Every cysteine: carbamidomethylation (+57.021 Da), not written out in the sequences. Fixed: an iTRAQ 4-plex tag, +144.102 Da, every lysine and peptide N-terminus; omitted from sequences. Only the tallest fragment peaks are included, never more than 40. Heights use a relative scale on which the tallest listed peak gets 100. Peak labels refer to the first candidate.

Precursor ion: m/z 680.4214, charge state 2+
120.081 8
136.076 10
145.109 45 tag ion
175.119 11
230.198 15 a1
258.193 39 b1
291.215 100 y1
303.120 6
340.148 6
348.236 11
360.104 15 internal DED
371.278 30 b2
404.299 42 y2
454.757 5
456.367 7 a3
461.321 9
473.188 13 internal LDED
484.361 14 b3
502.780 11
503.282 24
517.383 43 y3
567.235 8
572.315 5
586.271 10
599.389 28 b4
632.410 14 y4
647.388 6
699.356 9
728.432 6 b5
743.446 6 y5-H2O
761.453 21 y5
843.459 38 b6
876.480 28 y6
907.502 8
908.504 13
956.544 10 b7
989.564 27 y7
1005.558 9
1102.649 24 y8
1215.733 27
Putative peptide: LLLDEDLIK (near certain, 99%)
PTMs: only the fixed ones
Elemental formula: C57[13C]6H110N12[15N]2O18
Explained intensity: 74%
Bond coverage: 8 of 8
Protein: Outer dynein arm-docking complex subunit 4 (Odad4, Q9D4B2)
Position in protein: 202-210
Neutral mass: 1358.828 Da
Stretches of unproven order: none

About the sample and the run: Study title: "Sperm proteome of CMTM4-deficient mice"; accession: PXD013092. Species sampled: Mus musculus. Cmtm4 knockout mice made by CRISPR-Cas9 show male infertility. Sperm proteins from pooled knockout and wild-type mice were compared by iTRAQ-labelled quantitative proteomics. Sample conditions: material: sperm; itraq mix: Cmtm4 knockout and wild type. Proteins were cut into peptides with trypsin. Data acquired on Q Exactive.